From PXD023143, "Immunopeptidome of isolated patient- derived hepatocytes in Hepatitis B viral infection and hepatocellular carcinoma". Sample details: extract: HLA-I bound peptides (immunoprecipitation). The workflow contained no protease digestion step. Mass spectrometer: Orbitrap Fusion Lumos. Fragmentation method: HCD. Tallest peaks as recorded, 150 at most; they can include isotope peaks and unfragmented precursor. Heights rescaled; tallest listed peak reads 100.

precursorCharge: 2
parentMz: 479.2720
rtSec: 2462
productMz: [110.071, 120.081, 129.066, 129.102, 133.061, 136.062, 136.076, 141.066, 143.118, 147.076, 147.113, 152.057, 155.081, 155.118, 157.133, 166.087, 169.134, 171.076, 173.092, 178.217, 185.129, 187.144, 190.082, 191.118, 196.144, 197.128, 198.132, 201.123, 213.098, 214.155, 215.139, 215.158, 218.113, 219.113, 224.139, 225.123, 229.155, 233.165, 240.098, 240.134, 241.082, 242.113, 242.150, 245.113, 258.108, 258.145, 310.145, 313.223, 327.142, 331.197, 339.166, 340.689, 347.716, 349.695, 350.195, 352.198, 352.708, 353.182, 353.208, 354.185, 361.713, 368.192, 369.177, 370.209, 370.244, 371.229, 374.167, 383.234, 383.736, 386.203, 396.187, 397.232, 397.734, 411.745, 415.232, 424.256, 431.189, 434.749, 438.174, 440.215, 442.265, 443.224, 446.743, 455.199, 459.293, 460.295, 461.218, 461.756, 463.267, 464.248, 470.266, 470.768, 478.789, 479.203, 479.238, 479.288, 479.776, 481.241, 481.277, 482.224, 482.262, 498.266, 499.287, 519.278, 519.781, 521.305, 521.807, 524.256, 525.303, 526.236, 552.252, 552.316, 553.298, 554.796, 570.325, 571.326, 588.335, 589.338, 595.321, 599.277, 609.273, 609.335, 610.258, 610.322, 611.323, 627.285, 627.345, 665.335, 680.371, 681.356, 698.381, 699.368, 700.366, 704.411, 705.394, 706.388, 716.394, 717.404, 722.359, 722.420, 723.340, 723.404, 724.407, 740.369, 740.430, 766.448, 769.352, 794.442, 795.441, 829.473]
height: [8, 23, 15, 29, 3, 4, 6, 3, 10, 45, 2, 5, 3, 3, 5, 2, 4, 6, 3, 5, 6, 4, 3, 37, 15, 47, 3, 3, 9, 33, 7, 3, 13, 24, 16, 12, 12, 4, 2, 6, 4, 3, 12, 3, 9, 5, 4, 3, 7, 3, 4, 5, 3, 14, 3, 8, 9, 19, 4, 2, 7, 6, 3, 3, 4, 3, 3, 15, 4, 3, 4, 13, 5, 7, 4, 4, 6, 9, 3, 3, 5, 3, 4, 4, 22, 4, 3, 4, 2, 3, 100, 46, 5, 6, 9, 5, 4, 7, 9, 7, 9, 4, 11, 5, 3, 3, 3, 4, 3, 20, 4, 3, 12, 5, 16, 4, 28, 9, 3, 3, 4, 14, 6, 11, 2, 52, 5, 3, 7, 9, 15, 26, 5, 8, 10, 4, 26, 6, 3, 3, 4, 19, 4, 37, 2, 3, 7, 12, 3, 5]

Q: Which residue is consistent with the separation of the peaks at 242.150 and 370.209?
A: A difference of 128.059 is observed; it matches glutamine (Q), residue mass 128.059.

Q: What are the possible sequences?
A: QLQEKLAGA
How sure: confident

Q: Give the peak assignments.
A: 147.076 is y2, 218.113 is y3, 331.197 is y4, 459.293 is y5, 588.335 is y6, 716.394 is y7, 829.473 is y8, 242.150 is b2, 370.209 is b3, 627.345 is b5, 740.430 is b6, 434.749 is b8^2, 129.066 is y2-18, 442.265 is y5-17, 570.325 is y6-18, 698.381 is y7-18, 699.368 is y7-17, 349.695 is y7-18^2, 224.139 is b2-18, 225.123 is b2-17, 352.198 is b3-18, 353.182 is b3-17, 481.241 is b4-18, 482.224 is b4-17, 609.335 is b5-18, 610.322 is b5-17, 722.420 is b6-18, 723.404 is b6-17, 361.713 is b6-18^2, 794.442 is b7-17, 397.232 is b7-18^2, 214.155 is a2, 470.266 is precursor-18^2, 157.133 is int LA-28, 185.129 is int LA, 240.098 is int QE-18, 240.134 is int EK-18, 258.108 is int QE, 258.145 is int EK, 313.223 is int KLA, 368.192 is int QEK-18, 370.244 is int KLAG, 371.229 is int EKL, 386.203 is int QEK, 499.287 is int LQEK, 215.158 is a2 M+1, 350.195 is y7-18^2 M+1, 354.185 is b3-17 M+1, 397.734 is b7-18^2 M+1, 460.295 is y5 M+1, 470.768 is precursor-18^2 M+1, 571.326 is y6-18 M+1, 589.338 is y6 M+1, 611.323 is b5-17 M+1, 700.366 is y7-17 M+1, 717.404 is y7 M+1, 724.407 is b6-17 M+1, 795.441 is b7-17 M+1

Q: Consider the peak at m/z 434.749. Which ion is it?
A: The peak at m/z 434.749 is b8^2: the first 8 residues (QLQEKLAG), charge 2+.